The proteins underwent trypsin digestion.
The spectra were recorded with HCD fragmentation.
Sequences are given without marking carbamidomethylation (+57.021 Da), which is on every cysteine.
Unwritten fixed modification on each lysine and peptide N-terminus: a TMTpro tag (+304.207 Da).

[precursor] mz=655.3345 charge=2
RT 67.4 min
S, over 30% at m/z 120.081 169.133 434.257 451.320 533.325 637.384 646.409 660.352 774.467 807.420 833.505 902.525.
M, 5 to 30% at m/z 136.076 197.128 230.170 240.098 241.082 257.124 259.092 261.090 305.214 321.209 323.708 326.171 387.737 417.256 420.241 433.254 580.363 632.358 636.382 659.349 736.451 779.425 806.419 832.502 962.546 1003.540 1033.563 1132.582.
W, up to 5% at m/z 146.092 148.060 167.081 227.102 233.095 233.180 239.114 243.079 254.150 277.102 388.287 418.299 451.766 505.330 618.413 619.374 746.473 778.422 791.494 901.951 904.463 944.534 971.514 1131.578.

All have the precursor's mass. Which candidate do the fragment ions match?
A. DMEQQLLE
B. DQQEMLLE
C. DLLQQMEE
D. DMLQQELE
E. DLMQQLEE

C fits best. b and y ions matched: 2 for A, 2 for B, 8 for C, 2 for D and 5 for E.

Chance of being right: 0.99
Fragment annotation: 148.06 y1; 277.10 y2; 420.24 b1; 533.33 b2; 646.41 b3; 774.47 b4; 902.53 b5; 1033.56 b6; 259.09 y2-H2O; 505.33 a2; 618.41 a3; 746.47 a4; 305.21 cleaved tag